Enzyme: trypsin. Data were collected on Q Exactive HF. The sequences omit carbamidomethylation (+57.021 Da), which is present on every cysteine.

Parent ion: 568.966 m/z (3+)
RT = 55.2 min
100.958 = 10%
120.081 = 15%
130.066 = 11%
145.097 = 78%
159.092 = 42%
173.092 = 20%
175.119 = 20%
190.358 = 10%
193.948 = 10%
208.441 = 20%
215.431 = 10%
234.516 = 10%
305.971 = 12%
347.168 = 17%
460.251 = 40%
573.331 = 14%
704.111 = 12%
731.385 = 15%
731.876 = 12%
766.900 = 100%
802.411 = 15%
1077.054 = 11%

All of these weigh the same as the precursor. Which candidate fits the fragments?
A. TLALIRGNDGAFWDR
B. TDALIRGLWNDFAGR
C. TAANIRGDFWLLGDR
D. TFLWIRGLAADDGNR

Selected: C, TAANIRGDFWLLGDR.

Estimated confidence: 0.99
What each peak is: {"y1 +R": 175.119, "y3 +GD": 347.168, "y4 +L": 460.251, "y5 +L": 573.331, "y12^2": 731.385, "y13^2 +A": 766.900, "y14^2 +A": 802.411, "b2 +TA": 173.092, "a2": 145.097, "F immonium": 120.081, "W immonium": 159.092}